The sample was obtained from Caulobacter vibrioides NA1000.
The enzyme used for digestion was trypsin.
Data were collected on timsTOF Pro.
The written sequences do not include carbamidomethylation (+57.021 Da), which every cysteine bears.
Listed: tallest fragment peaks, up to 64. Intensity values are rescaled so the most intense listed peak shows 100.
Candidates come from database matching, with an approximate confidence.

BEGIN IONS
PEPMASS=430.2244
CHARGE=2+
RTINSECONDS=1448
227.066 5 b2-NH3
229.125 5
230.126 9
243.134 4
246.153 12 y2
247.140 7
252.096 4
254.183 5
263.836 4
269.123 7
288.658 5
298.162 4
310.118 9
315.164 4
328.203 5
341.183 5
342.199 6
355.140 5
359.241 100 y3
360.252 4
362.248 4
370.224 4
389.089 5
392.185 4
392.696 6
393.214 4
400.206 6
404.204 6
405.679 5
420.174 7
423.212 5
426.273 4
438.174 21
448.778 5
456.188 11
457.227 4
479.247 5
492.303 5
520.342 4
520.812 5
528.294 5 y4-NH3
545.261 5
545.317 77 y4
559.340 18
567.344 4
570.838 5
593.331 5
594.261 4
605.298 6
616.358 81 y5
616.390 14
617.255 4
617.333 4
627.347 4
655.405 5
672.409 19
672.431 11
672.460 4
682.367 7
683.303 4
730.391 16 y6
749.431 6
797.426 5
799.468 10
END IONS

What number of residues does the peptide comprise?
7 residues.

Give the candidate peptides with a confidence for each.
* ENAWLAR [99%]

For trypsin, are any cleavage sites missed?
No site was missed.

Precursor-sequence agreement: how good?
Error in ppm: -0.6 (calculated m/z 430.2247).

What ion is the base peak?
Peak at m/z 359.241, assigned y3: the last 3 residues (LAR), charge 1+.

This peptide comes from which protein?
ATP-binding protein Uup (uup, Q45978), residues 230 to 236.